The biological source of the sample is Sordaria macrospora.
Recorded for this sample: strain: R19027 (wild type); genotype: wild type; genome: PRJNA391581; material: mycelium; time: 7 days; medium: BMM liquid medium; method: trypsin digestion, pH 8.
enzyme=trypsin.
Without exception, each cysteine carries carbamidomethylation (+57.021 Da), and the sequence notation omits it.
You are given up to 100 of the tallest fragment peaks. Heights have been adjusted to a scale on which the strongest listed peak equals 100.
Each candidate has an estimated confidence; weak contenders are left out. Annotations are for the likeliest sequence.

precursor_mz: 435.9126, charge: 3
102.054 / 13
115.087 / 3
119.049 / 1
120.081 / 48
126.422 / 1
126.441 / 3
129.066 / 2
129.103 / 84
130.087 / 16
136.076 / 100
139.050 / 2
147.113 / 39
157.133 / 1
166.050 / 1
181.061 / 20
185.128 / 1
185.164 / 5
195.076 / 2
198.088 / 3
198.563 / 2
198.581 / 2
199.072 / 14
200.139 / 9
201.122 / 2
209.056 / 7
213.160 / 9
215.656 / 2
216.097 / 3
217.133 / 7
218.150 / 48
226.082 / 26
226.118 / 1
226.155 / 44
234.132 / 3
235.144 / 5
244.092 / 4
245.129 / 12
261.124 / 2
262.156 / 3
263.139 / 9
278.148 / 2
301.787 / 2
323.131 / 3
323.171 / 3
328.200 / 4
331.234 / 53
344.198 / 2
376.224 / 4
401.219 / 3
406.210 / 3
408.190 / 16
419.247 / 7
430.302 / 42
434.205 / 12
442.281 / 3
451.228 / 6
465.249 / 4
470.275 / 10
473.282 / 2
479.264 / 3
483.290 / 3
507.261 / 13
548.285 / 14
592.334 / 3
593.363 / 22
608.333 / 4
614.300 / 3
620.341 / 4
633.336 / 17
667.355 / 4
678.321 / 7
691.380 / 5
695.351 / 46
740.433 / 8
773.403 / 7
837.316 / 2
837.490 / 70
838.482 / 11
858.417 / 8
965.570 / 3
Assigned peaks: 147.113 y1 +K, 218.150 y2 +A, 331.234 y3 +L, 430.302 y4 +V, 215.656 y4 2+, 593.363 y5 +Y, 740.433 y6 +F, 837.490 y7 +P, 419.247 y7 2+, 483.290 y8 2+ +K, 244.092 b2 +EN, 129.103 y1-H2O, 130.087 y1-NH3, 200.139 y2-H2O, 201.122 y2-NH3, 226.082 b2-H2O, 323.131 b3-H2O, 451.228 b4-H2O, 226.118 b4-H2O 2+, 548.285 b5-H2O, 695.351 b6-H2O, 858.417 b7-H2O, 102.054 a1, 216.097 a2, 157.133 internal LA-CO, 185.128 internal LA, 185.164 internal VL-CO, 213.160 internal VL, 217.133 internal PF-CO, 226.155 internal PK, 235.144 internal YV-CO, 245.129 internal PF, 263.139 internal YV, 376.224 internal YVL, 408.190 internal PFY, 470.275 internal PKPF, 507.261 internal PFYV, 620.341 internal PFYVL, 633.336 internal PKPFY, 691.380 internal PFYVLA, 120.081 Imm-F, 136.076 Imm-Y
Ranked matches:
1. ENPKPFYVLAK (0.99)
Calculated monoisotopic mass: 1304.7129 Da
Matched intensity: 84%
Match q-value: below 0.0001
From protein: NAD-dependent protein deacetylase (SMACR_01219, A0A8S8ZNY2)
Protein positions: 84-94
Precursor neutral mass: 1304.716 Da
Order not shown by the fragments: E1-N2